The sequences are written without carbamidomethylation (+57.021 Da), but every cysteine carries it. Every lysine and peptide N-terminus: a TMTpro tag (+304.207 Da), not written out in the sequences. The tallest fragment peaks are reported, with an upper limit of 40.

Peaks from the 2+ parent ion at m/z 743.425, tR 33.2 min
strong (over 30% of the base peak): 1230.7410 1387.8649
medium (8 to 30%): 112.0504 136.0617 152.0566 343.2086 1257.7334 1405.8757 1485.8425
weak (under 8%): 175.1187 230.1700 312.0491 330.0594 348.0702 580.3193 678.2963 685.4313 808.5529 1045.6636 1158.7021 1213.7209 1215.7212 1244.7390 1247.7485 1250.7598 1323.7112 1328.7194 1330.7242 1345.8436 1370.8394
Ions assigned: p 1485.8425 | y3 343.2086 | b5-H3PO4 1045.6636 | b2 808.5529 | y1 175.1187 | y6-H3PO4 580.3193 | y6 678.2963
Assignment: AKPAS(+79.97)PAR (0.90)
Monoisotopic mass: 1484.8362 Da | Matched intensity: 17% | Cleavages seen: 3 of 7 | Observed mass: 1484.835 Da | Stretches of unproven order: A1-K2, P3-S5, P6-A7

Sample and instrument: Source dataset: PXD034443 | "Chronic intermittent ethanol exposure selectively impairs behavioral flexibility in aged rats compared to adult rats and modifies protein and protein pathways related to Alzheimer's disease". The origin of the sample is Rattus norvegicus. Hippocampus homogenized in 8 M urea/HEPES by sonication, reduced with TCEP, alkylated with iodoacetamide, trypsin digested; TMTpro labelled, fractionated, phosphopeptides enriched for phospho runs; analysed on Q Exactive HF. Recorded for this sample: material: hippocampus; time: young adult (8 weeks old at start); extract: phosphopeptide enrichment; tmt mix: ethanol gavage and water gavage rats; fraction: 10. Cleavage enzyme: trypsin. For these measurements the instrument was Q Exactive HF.